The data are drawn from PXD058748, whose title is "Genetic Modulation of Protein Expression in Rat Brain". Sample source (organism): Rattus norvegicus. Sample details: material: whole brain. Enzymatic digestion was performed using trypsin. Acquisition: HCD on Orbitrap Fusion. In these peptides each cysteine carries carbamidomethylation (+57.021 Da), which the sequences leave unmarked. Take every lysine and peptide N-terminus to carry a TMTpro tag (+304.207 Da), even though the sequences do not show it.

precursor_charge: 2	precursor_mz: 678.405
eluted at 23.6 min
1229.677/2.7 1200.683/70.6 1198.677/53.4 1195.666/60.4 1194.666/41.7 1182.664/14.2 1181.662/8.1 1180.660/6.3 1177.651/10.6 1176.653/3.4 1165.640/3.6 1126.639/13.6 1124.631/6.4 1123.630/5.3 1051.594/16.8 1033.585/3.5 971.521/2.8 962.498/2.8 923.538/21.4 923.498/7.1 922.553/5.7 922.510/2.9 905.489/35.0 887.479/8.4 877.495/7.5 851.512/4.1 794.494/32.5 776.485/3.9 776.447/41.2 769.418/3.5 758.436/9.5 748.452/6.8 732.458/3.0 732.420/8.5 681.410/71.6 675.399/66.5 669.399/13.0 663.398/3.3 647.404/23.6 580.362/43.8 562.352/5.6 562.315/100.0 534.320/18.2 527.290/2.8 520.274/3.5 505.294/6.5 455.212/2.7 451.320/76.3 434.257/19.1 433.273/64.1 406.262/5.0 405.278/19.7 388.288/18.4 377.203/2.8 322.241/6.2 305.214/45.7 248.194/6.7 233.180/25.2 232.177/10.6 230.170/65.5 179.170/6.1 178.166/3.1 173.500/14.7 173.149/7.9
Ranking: {"EAGITEK": 0.99}
Molecular formula: C47[13C]14H104N10[15N]4O19; Theoretical neutral mass: 1354.7953 Da; Share of listed intensity explained: 51%; Bonds covered: 6 of 6; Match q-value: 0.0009
Assignments:
305.214	whole tag
406.262	a1+
434.257	b1+
451.320	y1+
505.294	b2+
534.320	a3+
562.315	b3+
562.352	y2-H2O+
580.362	y2+
647.404	a4+
663.398	y3-H2O+
669.399	parent-H2O++
675.399	b4+
681.410	y3+
748.452	a5+
758.436	b5-H2O+
776.447	b5+
776.485	y4-H2O+
794.494	y4+
851.512	y5+
877.495	a6+
887.479	b6-H2O+
905.489	b6+
922.553	y6+